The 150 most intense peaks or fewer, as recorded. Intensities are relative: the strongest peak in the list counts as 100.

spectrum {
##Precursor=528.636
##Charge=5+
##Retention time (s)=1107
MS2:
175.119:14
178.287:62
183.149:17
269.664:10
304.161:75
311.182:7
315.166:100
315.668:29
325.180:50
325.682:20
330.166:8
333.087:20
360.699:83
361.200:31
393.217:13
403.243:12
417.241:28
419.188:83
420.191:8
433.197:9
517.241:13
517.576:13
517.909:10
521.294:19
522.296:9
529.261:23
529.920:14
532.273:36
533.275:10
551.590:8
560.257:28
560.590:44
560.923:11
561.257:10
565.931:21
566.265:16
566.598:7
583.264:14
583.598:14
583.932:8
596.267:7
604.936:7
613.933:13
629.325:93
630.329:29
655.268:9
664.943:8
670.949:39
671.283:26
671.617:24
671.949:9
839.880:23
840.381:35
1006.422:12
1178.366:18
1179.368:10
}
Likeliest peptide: RLNHQAISATHC(+57.02)C(+57.02)EC(+57.02)GDPIDER (99%)
Mods: carbamidomethylation on C12, carbamidomethylation on C13 and carbamidomethylation on C15 | Matched intensity: 75% | Bonds covered: 11 of 21
Assigned peaks: 175.119 y1; 304.161 y2; 419.188 y3; 532.273 y4; 629.325 y5; 315.166 y5++; 521.294 b4; 325.180 b5++; 360.699 b6++; 417.241 b7++; 517.241 b13+++; 839.880 b14++; 560.257 b14+++; 670.949 b17+++; 333.087 int. C(+57.02)GD; 315.668 y5++ isotope; 325.682 b5++ isotope; 361.200 b6++ isotope; 420.191 y3 isotope; 517.576 b13+++ isotope; 517.909 b13+++ 2nd isotope; 522.296 b4 isotope; 533.275 y4 isotope; 560.590 b14+++ isotope; 560.923 b14+++ 2nd isotope; 561.257 b14+++ 3rd isotope; 630.329 y5 isotope; 671.283 b17+++ isotope; 671.617 b17+++ 2nd isotope; 671.949 b17+++ 3rd isotope; 840.381 b14++ isotope

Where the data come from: Source organism: Escherichia coli. The sample: run type: fraction series; strain: K12; material: affinity pull-down eluate from cell lysate; genotype: SPA-tagged yacL; treatment: anti-FLAG pull-down, bait YacL; extract: sulfo-SDA crosslinked tryptic peptides, peptide size exclusion fraction; fraction: SEC fraction 08. Protease: trypsin. Analysis was carried out on Orbitrap Fusion Lumos.